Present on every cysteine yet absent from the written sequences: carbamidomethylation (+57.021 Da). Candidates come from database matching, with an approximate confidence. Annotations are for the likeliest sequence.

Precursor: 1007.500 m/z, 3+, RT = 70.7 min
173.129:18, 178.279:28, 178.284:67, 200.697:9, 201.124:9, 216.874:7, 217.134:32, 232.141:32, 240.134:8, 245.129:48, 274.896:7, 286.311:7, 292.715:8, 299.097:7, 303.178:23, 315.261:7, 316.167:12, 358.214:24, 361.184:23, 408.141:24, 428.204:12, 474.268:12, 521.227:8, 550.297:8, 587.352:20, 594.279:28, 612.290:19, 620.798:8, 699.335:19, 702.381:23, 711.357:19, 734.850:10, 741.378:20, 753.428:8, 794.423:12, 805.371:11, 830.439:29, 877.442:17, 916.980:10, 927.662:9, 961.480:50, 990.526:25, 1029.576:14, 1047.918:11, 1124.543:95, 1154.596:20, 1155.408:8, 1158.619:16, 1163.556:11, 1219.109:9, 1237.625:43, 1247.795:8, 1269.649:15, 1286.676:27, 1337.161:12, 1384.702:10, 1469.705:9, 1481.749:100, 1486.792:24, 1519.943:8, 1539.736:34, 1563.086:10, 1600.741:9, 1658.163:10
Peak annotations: y_2 +GR 232.141 | y_3 +E 361.184 | y_4 +I 474.268 | y_5 +L 587.352 | y_6 +D 702.381 | y_7 +Q 830.439 | y_8 +M 961.480 | y_9 +Y 1124.543 | y_10 +L 1237.625 | y_11 +F 1384.702 | y_12 +P 1481.749 | y_12^2 741.378 | b_8 877.442 | b_9 +L 990.526 | b_12^2 +YED 699.335 | b_13^2 +A 734.850 | b_14 +A 1539.736 | PF-28 internal 217.134 | AAP internal 240.134 | PF internal 245.129 | APF internal 316.167 | PFL internal 358.214 | YED internal 408.141 | LYED internal 521.227
Best match: SAFTDNKLLYEDAAPFLYMQDLIEGR
Chance of being right: 0.99
Matched intensity: 56%; Backbone bonds with an ion: 15 of 25; Stretches of unproven order: S1-L8, Y10-D12, G25-R26

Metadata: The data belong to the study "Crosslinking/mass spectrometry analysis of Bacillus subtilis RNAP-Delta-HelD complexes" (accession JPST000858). Experimental condition: organism: Bacillus subtilis; material: purified RNA polymerase complex; genotype: RNAP from helD and rpoE (delta) deletion strain; treatment: HelD added; extract: SEC-enriched crosslinked peptides; fraction: SEC fraction 6. The protease here was trypsin. The spectra were recorded on Orbitrap Fusion Lumos.